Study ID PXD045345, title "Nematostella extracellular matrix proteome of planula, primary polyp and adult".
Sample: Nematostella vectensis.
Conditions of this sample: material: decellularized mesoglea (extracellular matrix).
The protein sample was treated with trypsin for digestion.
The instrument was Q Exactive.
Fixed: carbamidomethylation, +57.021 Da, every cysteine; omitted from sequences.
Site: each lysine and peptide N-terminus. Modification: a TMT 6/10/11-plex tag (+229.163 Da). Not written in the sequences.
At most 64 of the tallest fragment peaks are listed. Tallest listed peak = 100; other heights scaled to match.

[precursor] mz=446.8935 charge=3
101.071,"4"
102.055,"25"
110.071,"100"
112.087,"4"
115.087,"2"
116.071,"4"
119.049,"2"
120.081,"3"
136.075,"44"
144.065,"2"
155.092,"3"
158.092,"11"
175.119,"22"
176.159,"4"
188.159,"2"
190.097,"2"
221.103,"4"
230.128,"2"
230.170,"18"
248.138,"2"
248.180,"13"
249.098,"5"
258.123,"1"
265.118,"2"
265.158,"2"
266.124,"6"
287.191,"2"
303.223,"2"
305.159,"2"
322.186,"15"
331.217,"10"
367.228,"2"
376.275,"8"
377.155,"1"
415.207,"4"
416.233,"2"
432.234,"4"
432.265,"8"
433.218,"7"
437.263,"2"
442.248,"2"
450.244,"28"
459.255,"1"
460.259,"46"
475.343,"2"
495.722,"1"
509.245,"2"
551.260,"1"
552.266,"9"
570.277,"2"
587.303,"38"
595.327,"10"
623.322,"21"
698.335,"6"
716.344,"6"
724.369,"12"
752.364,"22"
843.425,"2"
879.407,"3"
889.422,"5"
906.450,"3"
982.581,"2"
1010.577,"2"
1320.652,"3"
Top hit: TEYEHQFR, probability 0.99
Modified residues: only the fixed ones
Theoretical neutral mass: 1337.6567 Da
Cleavages seen: 7 of 7
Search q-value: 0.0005
Measured neutral mass: 1337.659 Da
Order not fixed by the main ion series: none
Peak annotations: y1 = 175.119, y2 = 322.186, y3 = 450.244, y4 = 587.303, y5 = 716.344, y6 = 879.407, b1 = 331.217, b2 = 460.259, b3 = 623.322, b4 = 752.364, b5 = 889.422, b6++ = 509.245, y1-NH3 = 158.092, y2-NH3 = 305.159, y3-H2O = 432.234, y3-NH3 = 433.218, y4-NH3 = 570.277, y5-H2O = 698.335, y7-H2O++ = 495.722, b2-H2O = 442.248, a1 = 303.223, a2 = 432.265, a3 = 595.327, a4 = 724.369, HQ internal = 266.124, immonium Q = 101.071, immonium E = 102.055, immonium H = 110.071, immonium R-NH3 = 112.087, immonium F = 120.081, immonium Y = 136.075, intact tag = 230.170